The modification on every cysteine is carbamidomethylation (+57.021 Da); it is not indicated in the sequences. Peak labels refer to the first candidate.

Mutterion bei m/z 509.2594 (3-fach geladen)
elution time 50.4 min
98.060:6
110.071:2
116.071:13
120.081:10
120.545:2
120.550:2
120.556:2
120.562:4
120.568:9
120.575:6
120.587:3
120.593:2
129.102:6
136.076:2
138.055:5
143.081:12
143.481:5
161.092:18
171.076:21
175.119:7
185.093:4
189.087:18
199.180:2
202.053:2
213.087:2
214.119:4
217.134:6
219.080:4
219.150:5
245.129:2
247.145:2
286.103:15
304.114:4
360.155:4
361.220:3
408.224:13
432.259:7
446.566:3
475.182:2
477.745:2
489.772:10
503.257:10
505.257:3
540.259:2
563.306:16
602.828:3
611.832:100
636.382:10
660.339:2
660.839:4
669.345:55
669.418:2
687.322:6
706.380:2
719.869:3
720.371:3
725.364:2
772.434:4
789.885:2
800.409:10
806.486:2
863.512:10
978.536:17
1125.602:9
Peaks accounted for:
* 611.832 = y11^2+
* 669.345 = y12^2+
* 171.076 = b2-H2O
* 189.087 = b2
* 161.092 = a2
* 978.536 = y9
* 563.306 = y10^2+
* 286.103 = b3-H2O
* 408.224 = y11^3+
* 503.257 = precursor-H2O^3+
* 120.081 = F immonium
* 489.772 = y9^2+
* 863.512 = y8
* 636.382 = y5
* 1125.602 = y10
* 432.259 = y8^2+
* 175.119 = y1
* 217.134 = int. PF-CO
* 360.155 = int. DPF
* 185.093 = int. DP-CO
* 304.114 = b3
* 361.220 = y3
* 720.371 = y13^2+ M+1
* 602.828 = y11-H2O^2+
* 446.566 = y12^3+
* 719.869 = y13^2+
* 660.339 = y12-H2O^2+
* 475.182 = int. DPFD
* 806.486 = y7
* 245.129 = int. PF
* 213.087 = int. DP
Peptide candidates:
  STDPFDGGIKFSVR (secure)
Mods: none | Elemental formula: C68H104N18O22 | Theoretical neutral mass: 1524.7573 Da | Bond coverage: 10 of 13 | Protein: Chromosome condensation protein dpy-27 (dpy-27, P48996) | Species: Caenorhabditis elegans | Neutral mass: 1524.756 Da

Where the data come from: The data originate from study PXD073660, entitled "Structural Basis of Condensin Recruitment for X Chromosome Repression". The sample analysed here came from Caenorhabditis elegans. Recorded for this sample: treatment: BS3 cross-linking; dose: 0.5 mM BS3; extract: in-gel trypsin digest of cross-linked bands. Proteolysis: trypsin. Acquired on Orbitrap Ascend.